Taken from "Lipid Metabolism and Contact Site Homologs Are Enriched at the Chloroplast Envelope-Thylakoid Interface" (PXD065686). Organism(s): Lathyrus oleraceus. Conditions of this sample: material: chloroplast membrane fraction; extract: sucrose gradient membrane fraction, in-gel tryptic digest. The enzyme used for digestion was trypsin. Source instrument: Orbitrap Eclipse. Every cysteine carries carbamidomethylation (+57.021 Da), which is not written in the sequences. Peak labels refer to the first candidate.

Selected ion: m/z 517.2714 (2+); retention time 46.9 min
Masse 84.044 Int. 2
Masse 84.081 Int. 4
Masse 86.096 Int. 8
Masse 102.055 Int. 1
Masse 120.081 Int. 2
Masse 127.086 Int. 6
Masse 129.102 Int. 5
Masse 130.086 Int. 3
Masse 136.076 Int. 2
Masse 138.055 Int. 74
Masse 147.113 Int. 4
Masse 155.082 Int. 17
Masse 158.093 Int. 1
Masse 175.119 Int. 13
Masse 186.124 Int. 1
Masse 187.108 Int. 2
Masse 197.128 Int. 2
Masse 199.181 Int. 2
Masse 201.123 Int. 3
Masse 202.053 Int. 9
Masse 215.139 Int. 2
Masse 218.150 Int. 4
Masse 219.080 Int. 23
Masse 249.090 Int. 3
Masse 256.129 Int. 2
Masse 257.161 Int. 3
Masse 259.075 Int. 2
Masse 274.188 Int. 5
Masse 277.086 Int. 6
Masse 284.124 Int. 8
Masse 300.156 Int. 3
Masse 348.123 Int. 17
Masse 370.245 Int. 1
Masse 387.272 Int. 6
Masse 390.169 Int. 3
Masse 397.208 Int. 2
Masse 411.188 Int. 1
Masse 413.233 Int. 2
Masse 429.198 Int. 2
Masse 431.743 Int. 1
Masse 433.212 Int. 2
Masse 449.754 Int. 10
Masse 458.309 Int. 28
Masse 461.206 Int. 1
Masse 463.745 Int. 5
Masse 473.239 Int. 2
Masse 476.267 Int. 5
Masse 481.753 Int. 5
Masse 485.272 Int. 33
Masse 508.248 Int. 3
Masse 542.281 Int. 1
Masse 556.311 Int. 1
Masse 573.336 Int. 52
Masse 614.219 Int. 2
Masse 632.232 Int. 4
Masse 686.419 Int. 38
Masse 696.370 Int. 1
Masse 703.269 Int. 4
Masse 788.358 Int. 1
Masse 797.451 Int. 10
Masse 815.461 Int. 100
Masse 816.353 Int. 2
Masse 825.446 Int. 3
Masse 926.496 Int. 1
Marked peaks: {"y1": 175.12, "y2": 274.19, "y3": 387.27, "y4": 458.31, "y5": 573.34, "y6": 686.42, "y7": 815.46, "y8++": 481.75, "b2": 219.08, "b3": 348.12, "b4": 461.21, "y1-NH3": 158.09, "y2-NH3": 257.16, "y3-NH3": 370.25, "y5-NH3": 556.31, "y7-H2O": 797.45, "y8-CH4SO++": 449.75, "y8-NH3++": 473.24, "b2-CH4SO": 155.08, "b3-CH4SO": 284.12, "b4-CH4SO": 397.21, "a4": 433.21, "precursor-CH4SO++": 485.27, "int(M(ox)E-CO)": 249.09, "int(M(ox)E-H2O)": 259.08, "int(M(ox)E)": 277.09, "int(IDA)": 300.16, "int(M(ox)EI)": 390.17, "int(EIDA)": 429.20, "imm. E-H2O": 84.04, "imm. L/I": 86.10, "imm. E": 102.06}
Peptide call: AM(ox)EIDALVR [0.99]
Chemical formula: C43H76N12O15S | Theoretical neutral mass: 1032.5274 Da | Matched intensity: 72% | Backbone bonds with an ion: 8 of 8 | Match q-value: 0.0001 | Stretches of unproven order: none